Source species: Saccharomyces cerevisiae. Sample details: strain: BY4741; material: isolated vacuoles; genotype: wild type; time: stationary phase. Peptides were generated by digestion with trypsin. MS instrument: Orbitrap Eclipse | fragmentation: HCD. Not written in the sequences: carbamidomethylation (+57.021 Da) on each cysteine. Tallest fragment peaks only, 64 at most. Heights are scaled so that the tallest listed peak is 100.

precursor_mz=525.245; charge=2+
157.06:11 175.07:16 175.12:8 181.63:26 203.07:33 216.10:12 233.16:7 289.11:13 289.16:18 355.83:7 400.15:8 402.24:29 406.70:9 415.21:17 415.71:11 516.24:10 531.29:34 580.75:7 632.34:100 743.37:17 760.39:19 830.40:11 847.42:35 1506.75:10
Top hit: SDSQTEINR [0.99]
PTMs: none
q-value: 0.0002
Neutral mass: 1048.475 Da
Stretches of unproven order: S1-D2
Annotated peaks: a2 = 175.07, y1 = 175.12, b2 = 203.07, internal-SQ = 216.10, y2 = 289.16, b4-H2O = 400.15, y3 = 402.24, y7-H2O^2 = 415.21, y7-NH3^2 = 415.71, precursor-H2O^2 = 516.24, y4 = 531.29, y5 = 632.34, y6-NH3 = 743.37, y6 = 760.39, y7-NH3 = 830.40, y7 = 847.42